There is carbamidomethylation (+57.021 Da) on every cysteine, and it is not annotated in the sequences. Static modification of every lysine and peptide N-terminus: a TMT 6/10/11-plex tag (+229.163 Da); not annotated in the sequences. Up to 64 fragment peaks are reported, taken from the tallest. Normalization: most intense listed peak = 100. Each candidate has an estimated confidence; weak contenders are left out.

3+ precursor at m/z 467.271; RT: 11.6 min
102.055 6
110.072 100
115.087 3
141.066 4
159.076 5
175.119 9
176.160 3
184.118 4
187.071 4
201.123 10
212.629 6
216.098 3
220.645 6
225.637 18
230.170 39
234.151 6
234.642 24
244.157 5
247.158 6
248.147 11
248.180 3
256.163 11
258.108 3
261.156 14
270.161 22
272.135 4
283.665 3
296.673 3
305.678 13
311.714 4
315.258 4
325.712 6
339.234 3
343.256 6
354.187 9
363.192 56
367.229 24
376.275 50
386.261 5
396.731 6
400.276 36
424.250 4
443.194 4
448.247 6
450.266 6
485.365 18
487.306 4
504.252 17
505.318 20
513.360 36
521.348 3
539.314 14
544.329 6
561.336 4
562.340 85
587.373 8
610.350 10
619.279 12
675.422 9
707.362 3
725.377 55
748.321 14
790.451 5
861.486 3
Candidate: HTAADLGEK (prob. 99%)
PTMs: only the fixed ones; Theoretical neutral mass: 1398.7873 Da; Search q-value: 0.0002; Source protein: Solute carrier family 12 member 2 (SLC12A2, F1NR57); Species: Gallus gallus
What each peak is:
102.055 6 Imm-E
110.072 100 Imm-H
115.087 3 ?
141.066 4 ?
159.076 5 internal-AD-CO
175.119 9 ?
176.160 3 ?
184.118 4 b1^2
187.071 4 internal-AD
201.123 10 ?
212.629 6 ?
216.098 3 ?
220.645 6 ?
225.637 18 b2-H2O^2
230.170 39 cleaved tag
234.151 6 ?
234.642 24 b2^2
244.157 5 y2-H2O^2
247.158 6 ?
248.147 11 ?
248.180 3 ?
256.163 11 ?
258.108 3 internal-AAD
261.156 14 b3-H2O^2
270.161 22 b3^2
272.135 4 ?
283.665 3 ?
296.673 3 b4-H2O^2
305.678 13 b4^2
311.714 4 ?
315.258 4 ?
325.712 6 ?
339.234 3 a1
343.256 6 ?
354.187 9 b5-H2O^2
363.192 56 b5^2
367.229 24 b1
376.275 50 y1
386.261 5 ?
396.731 6 ?
400.276 36 ?
424.250 4 ?
443.194 4 ?
448.247 6 b7^2
450.266 6 b2-H2O
485.365 18 ?
487.306 4 y2-H2O
504.252 17 ?
505.318 20 y2
513.360 36 ?
521.348 3 ?
539.314 14 b3
544.329 6 y3-H2O
561.336 4 ?
562.340 85 y3
587.373 8 ?
610.350 10 b4
619.279 12 ?
675.422 9 y4
707.362 3 b5-H2O
725.377 55 b5
748.321 14 ?
790.451 5 y5
861.486 3 y6
Likely also present: LGIHEDSQNR (3+), giving y1 175.119, b2 400.276, y4 504.252, b3 513.360, y5 619.279, y6 748.321

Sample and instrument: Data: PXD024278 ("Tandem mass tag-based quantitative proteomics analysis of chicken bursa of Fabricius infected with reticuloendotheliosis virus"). The sample originates from Gallus gallus. Experimental condition: strain: specific-pathogen-free chicken; material: bursa of Fabricius; fraction: 5. The protease here was trypsin. Spectra were acquired by HCD fragmentation; the instrument was Q Exactive Plus.